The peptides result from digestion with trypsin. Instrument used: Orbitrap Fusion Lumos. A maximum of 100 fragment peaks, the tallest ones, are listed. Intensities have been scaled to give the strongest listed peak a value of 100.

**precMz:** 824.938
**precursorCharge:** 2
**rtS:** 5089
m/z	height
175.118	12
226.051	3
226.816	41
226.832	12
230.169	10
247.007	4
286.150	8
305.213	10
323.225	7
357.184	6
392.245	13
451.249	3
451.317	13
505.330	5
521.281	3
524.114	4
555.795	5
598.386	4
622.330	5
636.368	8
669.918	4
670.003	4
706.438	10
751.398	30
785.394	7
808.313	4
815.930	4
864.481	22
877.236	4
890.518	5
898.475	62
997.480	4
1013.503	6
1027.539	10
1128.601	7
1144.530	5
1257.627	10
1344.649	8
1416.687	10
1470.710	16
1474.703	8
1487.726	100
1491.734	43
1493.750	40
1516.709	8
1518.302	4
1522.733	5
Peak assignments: y1 +R = 175.118; y4 +FAQ = 521.281; y5 +T = 622.330; y6 +Y = 785.394; y7 +L = 898.475; y8 +D = 1013.503; y9 +M = 1144.530; y10 +L = 1257.627; b1 +(tmtpro)-S = 392.245; b2 +L = 505.330; b3 +M = 636.368; b4 +D = 751.398; b5 +L = 864.481; b6 +Y = 1027.539; b7 +T = 1128.601; y2-NH3 = 286.150; y3-NH3 = 357.184; precursor-H2O++ = 815.930; cleaved tag = 305.213
Top candidate: (tmtpro)-SLMDLYTFAQR [0.99]
Molecular formula: C68[13C]7H118N16[15N]2O21S
Share of listed intensity explained: 38%
Bonds covered: 8 of 10